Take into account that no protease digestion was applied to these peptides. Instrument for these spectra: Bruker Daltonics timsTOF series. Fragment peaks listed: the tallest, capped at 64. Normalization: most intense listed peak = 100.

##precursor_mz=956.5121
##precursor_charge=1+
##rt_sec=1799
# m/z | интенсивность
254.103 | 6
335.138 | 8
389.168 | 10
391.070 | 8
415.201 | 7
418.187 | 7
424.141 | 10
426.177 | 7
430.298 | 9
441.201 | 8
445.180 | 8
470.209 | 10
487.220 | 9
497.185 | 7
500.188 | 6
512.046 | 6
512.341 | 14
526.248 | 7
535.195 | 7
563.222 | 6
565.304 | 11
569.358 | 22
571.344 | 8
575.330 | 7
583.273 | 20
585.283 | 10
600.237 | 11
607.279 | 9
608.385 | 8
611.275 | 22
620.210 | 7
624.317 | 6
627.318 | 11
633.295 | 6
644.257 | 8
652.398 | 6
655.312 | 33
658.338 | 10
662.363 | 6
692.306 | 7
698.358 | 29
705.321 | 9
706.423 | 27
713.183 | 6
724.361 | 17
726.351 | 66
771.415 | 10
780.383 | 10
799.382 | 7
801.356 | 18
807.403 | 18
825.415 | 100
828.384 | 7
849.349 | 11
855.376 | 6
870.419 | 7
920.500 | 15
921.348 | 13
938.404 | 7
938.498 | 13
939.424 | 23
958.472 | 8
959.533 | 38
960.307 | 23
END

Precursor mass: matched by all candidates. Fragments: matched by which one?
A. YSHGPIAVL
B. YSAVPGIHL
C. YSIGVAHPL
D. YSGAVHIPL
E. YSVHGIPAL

A, sequence YSHGPIAVL.

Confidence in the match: 0.99
Matched peaks: 445.180 = b4; 512.341 = y5; 569.358 = y6; 627.318 = a6; 655.312 = b6; 698.358 = a7; 706.423 = y7; 726.351 = b7; 807.403 = b8-H2O; 825.415 = b8; 938.498 = precursor-H2O